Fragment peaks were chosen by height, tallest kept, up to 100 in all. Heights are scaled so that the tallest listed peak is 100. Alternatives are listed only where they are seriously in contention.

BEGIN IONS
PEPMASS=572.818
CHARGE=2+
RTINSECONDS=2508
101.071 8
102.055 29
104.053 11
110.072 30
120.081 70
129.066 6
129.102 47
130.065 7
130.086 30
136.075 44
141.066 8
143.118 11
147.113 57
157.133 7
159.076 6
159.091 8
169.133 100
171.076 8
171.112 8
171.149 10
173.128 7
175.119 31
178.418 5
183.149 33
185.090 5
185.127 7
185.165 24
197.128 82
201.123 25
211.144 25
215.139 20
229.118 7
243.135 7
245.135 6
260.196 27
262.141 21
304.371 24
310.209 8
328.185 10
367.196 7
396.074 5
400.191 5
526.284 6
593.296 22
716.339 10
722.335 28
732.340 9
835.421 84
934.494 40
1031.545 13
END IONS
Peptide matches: {"IPVIESMLDK": "99%"}
Modifications: none
Formula: C51H89N11O16S
Monoisotopic mass: 1143.6209 Da
Intensity explained: 41%
Cleavages seen: 7 of 9
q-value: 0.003
Observed mass: 1143.621 Da
Residues the ladder does not order: S6-L8
Matched peaks: 147.113 is y1; 262.141 is y2; 593.296 is y5; 722.335 is y6; 835.421 is y7; 934.494 is y8; 1031.545 is y9; 211.144 is b2; 310.209 is b3; 129.102 is y1-H2O; 130.086 is y1-NH3; 183.149 is a2; 526.284 is internal PVIES; 102.055 is Imm-E; 104.053 is Imm-M

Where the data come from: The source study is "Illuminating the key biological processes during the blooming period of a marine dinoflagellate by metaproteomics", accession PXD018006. Taxonomy: Prorocentrum donghaiense. Conditions of this sample: material: cells (field phytoplankton); setting: coastal sea, dinoflagellate bloom area; extract: tryptic peptides, high-pH reversed-phase fraction. Peptides were produced with trypsin as the protease. Acquired on Q Exactive HF with HCD.